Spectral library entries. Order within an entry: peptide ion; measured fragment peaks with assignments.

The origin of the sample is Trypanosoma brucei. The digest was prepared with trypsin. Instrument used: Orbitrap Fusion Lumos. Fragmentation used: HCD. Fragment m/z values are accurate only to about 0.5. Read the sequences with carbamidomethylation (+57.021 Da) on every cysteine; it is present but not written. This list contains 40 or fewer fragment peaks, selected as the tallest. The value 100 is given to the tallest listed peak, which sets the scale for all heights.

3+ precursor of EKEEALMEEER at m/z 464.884
129.18	33	?
130.18	13	?
143.24	38	?
158.14	18	y1-NH3
167.18	17	?
175.16	59	y1
195.13	25	?
200.18	24	?
240.21	21	b2-H2O
241.15	17	?
258.19	15	b2
261.14	13	?
288.24	12	?
304.26	46	y2
329.25	12	?
330.21	15	?
337.27	16	?
351.04	49	b6 2+
361.93	21	?
369.26	14	b3-H2O
379.39	47	?
415.25	13	y3-H2O
433.29	44	y3
435.42	42	?
436.33	16	?
446.52	17	?
447.30	20	?
455.51	13	?
544.33	24	y4-H2O
562.31	100	y4
563.37	83	?
564.37	23	?
569.27	19	b5-H2O
587.33	13	b5
682.40	13	b6-H2O
693.33	70	y5
694.30	25	y5 13C
700.47	18	b6
757.51	35	?
758.49	18	?
Posterior probability: 0.99

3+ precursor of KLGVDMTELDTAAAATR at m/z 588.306
147.14	20	?
159.14	20	?
169.06	19	?
175.11	30	y1
185.16	22	?
201.07	18	?
233.13	27	?
242.12	21	b2
244.14	18	?
257.08	22	b5 2+
279.08	18	?
330.21	20	y3-NH3
347.22	35	y3
348.11	19	?
385.20	19	?
418.30	49	y4
471.28	21	y5-H2O
474.32	17	?
479.36	17	?
489.31	100	y5
490.23	24	y5 13C
517.27	18	?
522.29	21	?
525.12	19	?
553.21	19	?
560.31	61	y6
561.29	28	y6 13C
570.24	32	?
571.23	40	?
661.39	24	y7
662.36	18	?
669.28	28	?
697.76	36	?
713.44	29	?
727.48	20	b7-H2O
745.38	17	b7
758.39	20	y8-H2O
776.43	36	y8
874.42	46	b8
875.47	21	b8 13C
Posterior probability: 0.99